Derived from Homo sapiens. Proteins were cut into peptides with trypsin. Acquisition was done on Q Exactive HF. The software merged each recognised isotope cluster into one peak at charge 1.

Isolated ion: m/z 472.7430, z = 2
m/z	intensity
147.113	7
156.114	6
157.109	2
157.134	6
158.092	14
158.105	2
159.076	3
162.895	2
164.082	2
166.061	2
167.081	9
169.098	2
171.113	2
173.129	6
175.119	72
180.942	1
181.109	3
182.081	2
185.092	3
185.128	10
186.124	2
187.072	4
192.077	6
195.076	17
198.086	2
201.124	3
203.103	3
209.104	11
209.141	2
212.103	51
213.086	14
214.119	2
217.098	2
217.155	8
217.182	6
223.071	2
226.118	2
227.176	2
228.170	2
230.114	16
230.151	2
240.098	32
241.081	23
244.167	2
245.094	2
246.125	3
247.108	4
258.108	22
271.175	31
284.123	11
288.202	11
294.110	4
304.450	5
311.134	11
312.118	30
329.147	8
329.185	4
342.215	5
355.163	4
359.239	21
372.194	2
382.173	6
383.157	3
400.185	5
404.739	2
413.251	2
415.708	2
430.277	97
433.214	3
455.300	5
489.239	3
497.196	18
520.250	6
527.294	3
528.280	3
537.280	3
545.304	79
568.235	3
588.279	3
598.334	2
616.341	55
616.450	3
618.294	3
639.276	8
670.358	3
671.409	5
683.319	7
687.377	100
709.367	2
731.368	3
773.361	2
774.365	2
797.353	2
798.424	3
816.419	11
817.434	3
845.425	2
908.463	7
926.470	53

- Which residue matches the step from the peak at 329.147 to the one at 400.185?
  Subtraction gives 71.038, which matches the residue mass of alanine (A) (71.037).

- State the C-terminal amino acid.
  Arginine, written R.

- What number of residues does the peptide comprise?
  Number of residues: 9.

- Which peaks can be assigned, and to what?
  175.119	y1 +R
288.202	y2 +L
359.239	y3 +A
430.277	y4 +A
545.304	y5 +D
616.341	y6 +A
687.377	y7 +A
816.419	y8 +E
258.108	b2 +QE
329.147	b3 +A
400.185	b4 +A
157.109	y1-H2O
158.092	y1-NH3
271.175	y2-NH3
342.215	y3-NH3
413.251	y4-NH3
527.294	y5-H2O
528.280	y5-NH3
598.334	y6-H2O
670.358	y7-NH3
240.098	b2-H2O
241.081	b2-NH3
311.134	b3-H2O
312.118	b3-NH3
382.173	b4-H2O
383.157	b4-NH3
497.196	b5-H2O
568.235	b6-H2O
639.276	b7-H2O
230.114	a2
157.134	AL-CO internal
159.076	AD-CO internal
185.128	AL internal
187.072	AD internal

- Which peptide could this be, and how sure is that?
  QEAADAALR
ID confidence: very high, 99%

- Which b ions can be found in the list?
  b2, b3 and b4.

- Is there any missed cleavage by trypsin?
  No missed sites.

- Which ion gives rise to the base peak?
  m/z 687.377 is assigned as y7, that is, the last 7 residues (AADAALR), charge 1+.

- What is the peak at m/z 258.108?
  The peak at m/z 258.108 is b2: the first 2 residues (QE), charge 1+.